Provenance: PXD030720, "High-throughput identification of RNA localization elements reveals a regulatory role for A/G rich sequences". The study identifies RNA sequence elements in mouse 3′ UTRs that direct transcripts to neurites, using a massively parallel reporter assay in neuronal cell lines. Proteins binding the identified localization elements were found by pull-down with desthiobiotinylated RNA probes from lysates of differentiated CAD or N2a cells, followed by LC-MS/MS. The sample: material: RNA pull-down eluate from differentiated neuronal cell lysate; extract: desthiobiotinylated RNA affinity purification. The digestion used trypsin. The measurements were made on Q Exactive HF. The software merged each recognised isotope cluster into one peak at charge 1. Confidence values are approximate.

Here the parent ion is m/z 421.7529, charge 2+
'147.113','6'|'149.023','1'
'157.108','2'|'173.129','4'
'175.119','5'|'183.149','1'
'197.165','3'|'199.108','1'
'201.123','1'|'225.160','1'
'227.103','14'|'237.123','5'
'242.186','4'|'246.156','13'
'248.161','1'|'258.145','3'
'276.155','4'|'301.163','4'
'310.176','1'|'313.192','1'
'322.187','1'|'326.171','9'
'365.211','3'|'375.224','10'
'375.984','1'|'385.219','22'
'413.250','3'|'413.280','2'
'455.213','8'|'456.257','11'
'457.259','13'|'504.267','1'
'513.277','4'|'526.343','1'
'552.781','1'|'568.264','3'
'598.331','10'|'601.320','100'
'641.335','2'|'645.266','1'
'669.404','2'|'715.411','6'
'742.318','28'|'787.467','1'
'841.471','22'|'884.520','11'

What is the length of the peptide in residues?
It contains 7 residues.

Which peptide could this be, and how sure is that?
- LKPEVEK - 0.98

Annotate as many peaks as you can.
y1+ = 147.11, b2-NH3+ = 225.16, b2+ = 242.19, y2-H2O+ = 258.15, y2+ = 276.16, y5++ = 301.16, internal PEV = 326.17, y6++ = 365.21, y3+ = 375.22, internal PEVE = 455.21, y4+ = 504.27, y5+ = 601.32